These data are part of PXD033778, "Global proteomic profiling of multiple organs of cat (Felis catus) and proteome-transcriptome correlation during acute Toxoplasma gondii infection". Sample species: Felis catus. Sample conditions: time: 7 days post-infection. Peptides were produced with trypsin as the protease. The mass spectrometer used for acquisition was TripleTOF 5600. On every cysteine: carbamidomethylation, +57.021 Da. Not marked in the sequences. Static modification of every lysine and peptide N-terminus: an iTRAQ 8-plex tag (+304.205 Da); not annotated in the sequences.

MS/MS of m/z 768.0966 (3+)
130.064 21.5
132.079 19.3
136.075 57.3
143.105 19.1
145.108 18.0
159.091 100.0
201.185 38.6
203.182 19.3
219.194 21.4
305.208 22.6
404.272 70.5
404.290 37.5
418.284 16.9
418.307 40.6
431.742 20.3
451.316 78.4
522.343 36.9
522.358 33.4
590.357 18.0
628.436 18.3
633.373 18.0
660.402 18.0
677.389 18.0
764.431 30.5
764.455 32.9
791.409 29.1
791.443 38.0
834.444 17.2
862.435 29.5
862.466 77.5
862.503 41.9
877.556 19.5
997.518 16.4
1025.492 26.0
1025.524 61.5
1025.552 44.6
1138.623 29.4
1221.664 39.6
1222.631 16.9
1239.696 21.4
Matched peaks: 451.32 -> y1 +K, 522.36 -> y2 +A, 764.46 -> y4 +NQ, 877.56 -> y5 +L, 590.36 -> b2 +VW, 677.39 -> b3 +S, 791.44 -> b4 +N, 862.47 -> b5 +A, 1025.52 -> b6 +Y, 1138.62 -> b7 +L, 1221.66 -> b8-H2O, 1222.63 -> b8-NH3, 136.08 -> immonium Y, 159.09 -> immonium W
Call: VWSNAYLTWLNQAK - 0.99
Chemical formula: C94[13C]14H164N26[15N]2O27; Precursor mass error: -2.2 ppm; Explained intensity: 47%; Cleavages seen: 10 of 13; Protein: NAD(P)(+)--arginine ADP-ribosyltransferase (ART4, A0ABI7ZUT4); Species: Felis catus; Residues whose order the peaks leave open: V1-W2, T8-W9, N11-Q12